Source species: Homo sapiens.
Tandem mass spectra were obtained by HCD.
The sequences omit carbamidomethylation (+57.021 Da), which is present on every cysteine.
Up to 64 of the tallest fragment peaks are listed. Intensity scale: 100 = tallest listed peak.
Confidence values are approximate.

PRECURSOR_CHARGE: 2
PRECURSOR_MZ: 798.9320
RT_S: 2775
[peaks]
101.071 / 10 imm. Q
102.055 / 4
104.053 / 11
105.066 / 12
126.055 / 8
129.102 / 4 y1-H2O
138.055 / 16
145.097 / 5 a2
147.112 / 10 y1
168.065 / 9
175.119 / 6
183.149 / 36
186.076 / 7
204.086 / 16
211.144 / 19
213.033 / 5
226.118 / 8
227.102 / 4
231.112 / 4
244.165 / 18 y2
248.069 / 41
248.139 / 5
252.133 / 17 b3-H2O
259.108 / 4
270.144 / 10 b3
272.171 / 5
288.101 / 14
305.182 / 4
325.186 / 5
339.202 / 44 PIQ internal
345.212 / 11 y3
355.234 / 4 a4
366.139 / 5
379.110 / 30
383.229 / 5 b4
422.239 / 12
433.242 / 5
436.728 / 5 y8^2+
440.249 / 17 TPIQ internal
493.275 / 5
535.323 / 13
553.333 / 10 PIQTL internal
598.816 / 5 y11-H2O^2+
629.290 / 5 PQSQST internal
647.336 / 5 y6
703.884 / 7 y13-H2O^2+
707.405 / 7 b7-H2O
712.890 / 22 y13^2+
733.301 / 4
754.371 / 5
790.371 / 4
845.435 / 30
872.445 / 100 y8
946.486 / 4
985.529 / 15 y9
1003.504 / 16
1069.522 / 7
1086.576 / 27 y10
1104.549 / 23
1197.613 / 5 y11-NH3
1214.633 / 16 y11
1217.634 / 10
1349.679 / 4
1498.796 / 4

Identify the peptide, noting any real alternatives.
1) ATPIQTLPQSQSTPK (0.99)

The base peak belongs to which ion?
m/z 872.445 is y8: the last 8 residues (PQSQSTPK), charge 1+.

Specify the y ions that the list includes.
y1, y2, y3, y6, y8, y9, y10, y11 and y13.

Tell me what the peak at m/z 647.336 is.
The peak at m/z 647.336 is y6: the last 6 residues (SQSTPK), charge 1+.

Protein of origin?
POU domain, class 2, transcription factor 1 (POU2F1, P14859), residues 258 to 272.